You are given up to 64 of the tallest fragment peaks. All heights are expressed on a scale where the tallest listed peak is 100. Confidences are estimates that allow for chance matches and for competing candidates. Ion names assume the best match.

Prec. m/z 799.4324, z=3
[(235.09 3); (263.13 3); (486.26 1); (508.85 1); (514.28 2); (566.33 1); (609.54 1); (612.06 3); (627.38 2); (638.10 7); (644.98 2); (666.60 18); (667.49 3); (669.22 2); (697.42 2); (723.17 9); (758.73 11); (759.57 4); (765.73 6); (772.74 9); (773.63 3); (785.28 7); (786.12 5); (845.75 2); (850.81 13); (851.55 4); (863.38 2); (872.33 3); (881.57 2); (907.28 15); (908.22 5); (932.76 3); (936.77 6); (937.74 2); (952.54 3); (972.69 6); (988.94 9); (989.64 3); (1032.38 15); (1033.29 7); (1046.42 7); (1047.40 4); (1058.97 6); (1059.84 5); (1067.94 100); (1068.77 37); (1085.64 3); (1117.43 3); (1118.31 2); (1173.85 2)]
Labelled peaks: 666.60 y13++; 723.17 y14++; 758.73 y15++; 850.81 y17++; 907.28 y18++; 988.94 y19++; 1032.38 y20++; 1067.94 y21++; 263.13 b2; 952.54 b9; 1085.64 y10-H2O; 235.09 a2
Peptide: YVASYLLAALGGNSSPSAK[Carbamyl]DIKK
Confidence in the match: 50%
Not ruled out: YVASYLLAALGGNSSPSAKDIK[Carbamyl]K (confidence 30%); something unlisted (confidence 20%)
The fragments leave the site open.
Measured neutral mass: 2395.275 Da

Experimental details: The study's record names Homo sapiens and Mus musculus. Recorded for this sample: method: CID, ion trap MS/MS peak list (MaxQuant). The proteins had been digested by trypsin. Fragment masses are of low resolution, good to about 0.5 m/z.